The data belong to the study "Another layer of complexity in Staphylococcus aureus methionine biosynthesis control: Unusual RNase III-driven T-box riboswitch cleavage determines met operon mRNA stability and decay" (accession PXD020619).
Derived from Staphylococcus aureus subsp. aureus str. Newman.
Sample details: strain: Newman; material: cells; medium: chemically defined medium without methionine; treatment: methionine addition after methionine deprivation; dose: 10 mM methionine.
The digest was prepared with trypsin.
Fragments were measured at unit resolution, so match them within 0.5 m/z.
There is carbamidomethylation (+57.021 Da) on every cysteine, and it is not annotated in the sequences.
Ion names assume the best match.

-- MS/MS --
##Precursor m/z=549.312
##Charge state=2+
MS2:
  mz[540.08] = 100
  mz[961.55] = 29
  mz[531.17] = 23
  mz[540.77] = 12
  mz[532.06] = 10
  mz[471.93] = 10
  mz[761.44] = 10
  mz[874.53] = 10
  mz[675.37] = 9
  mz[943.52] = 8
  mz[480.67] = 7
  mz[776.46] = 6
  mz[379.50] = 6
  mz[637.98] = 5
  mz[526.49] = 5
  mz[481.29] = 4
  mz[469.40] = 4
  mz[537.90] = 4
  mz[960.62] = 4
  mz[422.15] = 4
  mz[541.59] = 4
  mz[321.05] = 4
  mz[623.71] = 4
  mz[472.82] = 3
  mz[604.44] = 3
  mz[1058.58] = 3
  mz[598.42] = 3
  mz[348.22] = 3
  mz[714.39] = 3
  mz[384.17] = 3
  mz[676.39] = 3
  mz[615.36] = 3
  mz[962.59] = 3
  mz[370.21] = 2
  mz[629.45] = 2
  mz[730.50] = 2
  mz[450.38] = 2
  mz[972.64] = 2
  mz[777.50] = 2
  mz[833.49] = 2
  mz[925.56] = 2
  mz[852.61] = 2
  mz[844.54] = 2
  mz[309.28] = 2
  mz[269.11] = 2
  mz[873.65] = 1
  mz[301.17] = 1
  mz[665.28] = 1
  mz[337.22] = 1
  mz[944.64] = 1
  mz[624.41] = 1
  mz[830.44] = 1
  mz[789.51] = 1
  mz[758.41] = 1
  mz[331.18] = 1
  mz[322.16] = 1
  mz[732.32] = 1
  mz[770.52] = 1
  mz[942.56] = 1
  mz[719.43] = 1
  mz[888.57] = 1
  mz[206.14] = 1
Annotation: 540.08 (p-H2O++), 961.55 (y8), 761.44 (y6), 874.53 (y7), 481.29 (y8++), 469.40 (y4), 598.42 (y5), 962.59 (y8 isotope), 629.45 (b5)
Best hit: K[Label:13C(6)15N(2)]SIYEQSVK[Label:13C(6)15N(2)]
Chance of being right: 99%
Molecular formula: C36[13C]12H80N8[15N]4O16 | Theoretical neutral mass: 1096.6099 Da | Explained intensity: 47% | Bond coverage: 5 of 8 | Measured neutral mass: 1096.609 Da